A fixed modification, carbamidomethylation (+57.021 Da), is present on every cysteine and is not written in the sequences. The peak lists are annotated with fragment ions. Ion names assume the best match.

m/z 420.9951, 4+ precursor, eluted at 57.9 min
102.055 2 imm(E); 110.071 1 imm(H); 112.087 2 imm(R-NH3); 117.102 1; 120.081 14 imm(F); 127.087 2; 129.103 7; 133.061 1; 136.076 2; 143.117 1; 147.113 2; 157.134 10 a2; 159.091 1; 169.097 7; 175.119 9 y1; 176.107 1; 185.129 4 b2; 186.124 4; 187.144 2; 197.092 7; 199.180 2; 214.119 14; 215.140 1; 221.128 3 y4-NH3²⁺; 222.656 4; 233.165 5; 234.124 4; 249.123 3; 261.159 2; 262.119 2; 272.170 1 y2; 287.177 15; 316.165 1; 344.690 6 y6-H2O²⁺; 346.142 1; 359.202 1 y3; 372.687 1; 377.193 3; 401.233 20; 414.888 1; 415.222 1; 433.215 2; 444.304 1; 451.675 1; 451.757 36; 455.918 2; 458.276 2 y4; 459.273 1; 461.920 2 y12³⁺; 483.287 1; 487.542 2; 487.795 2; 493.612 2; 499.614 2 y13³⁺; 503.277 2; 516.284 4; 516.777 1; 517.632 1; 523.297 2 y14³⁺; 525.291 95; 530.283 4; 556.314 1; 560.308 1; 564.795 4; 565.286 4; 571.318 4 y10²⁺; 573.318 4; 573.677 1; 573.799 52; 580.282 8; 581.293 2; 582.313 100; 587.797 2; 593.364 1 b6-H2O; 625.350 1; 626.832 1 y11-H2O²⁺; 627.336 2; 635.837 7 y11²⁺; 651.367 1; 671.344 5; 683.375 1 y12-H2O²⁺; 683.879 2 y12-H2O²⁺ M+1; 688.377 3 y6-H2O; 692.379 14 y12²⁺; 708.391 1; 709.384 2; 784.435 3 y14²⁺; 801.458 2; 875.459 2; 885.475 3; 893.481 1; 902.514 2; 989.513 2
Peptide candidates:
1. LAILEARAHTFVSPR [99%]
Modified residues: none
Chemical formula: C76H125N23O20
Precursor error: +2.5 ppm
Share of listed intensity explained: 17%
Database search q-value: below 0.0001

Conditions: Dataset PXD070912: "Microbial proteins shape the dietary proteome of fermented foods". Metaproteomic survey of 17 fermented foods, each analysed in triplicate, to measure how much microbial protein contributes to the food proteome. This subset holds three tempeh runs. Bead-beating lysis in 5% SDS, S-Trap digestion with trypsin, 1 µg peptides on 75 cm PepMap C18 nanoLC, 140 min gradient, Orbitrap Exploris 480 DDA top-15. Recorded for this sample: material: tempeh; extract: SDS lysate, S-Trap tryptic peptides. The sample was digested using trypsin. The measurements used Orbitrap Exploris 480 as the mass spectrometer and HCD for fragmentation.